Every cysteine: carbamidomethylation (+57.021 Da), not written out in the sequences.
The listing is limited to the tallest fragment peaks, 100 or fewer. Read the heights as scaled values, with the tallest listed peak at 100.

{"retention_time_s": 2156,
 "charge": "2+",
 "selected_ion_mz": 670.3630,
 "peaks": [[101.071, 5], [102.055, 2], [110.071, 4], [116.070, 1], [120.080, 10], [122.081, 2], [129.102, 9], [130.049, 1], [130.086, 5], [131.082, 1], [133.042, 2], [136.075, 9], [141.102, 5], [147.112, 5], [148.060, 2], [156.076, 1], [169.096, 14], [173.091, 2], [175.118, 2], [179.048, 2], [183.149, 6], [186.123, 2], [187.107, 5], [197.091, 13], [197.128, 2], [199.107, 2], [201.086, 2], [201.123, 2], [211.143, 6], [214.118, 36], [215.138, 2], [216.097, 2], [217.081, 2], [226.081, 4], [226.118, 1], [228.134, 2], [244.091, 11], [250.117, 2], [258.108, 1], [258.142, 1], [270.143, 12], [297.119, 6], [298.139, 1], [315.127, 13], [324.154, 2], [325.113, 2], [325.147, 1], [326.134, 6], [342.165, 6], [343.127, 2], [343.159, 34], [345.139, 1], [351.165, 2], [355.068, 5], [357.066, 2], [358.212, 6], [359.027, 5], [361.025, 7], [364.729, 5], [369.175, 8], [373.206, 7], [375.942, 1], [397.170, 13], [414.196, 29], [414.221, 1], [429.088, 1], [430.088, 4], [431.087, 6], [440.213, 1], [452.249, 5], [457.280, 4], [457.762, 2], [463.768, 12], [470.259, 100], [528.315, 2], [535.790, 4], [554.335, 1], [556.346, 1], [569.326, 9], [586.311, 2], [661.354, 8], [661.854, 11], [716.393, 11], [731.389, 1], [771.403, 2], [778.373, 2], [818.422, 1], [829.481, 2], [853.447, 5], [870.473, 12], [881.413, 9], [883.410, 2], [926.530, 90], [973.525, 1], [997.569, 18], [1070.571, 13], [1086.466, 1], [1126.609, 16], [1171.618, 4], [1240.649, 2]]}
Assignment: VNEAPIFVPPEK
Conf.: confident
PTMs: none
Formula: C63H98N14O18
Mass error: -5.2 ppm
Precursor neutral mass: 1338.711 Da
Assigned peaks: 147.11 y_1, 373.21 y_3, 470.26 y_4, 569.33 y_5, 716.39 y_6, 829.48 y_7, 926.53 y_8, 463.77 y_8^2, 997.57 y_9, 1126.61 y_10, 1240.65 y_11, 214.12 b_2, 343.16 b_3, 414.20 b_4, 771.40 b_7, 870.47 b_8, 129.10 y_1-H2O, 130.09 y_1-NH3, 258.14 y_2-H2O, 452.25 y_4-H2O, 197.09 b_2-NH3, 325.15 b_3-H2O, 326.13 b_3-NH3, 397.17 b_4-NH3, 853.45 b_8-NH3, 186.12 a_2, 661.35 parent-H2O^2, 661.85 parent-NH3^2, 141.10 internal AP-CO, 169.10 internal AP, 173.09 internal EA-CO, 183.15 internal PI-CO, 197.13 internal VP, 201.09 internal EA, 211.14 internal PI, 216.10 internal NE-CO, 226.08 internal NE-H2O, 244.09 internal NE, 297.12 internal NEA-H2O, 298.14 internal EAP, 315.13 internal NEA, 324.15 internal PPE, 358.21 internal PIF, 457.28 internal PIFV, 554.34 internal PIFVP, 102.06 imm(E), 120.08 imm(F)

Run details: Organism(s): Homo sapiens. The sample: material: urine. Fragmentation used: HCD.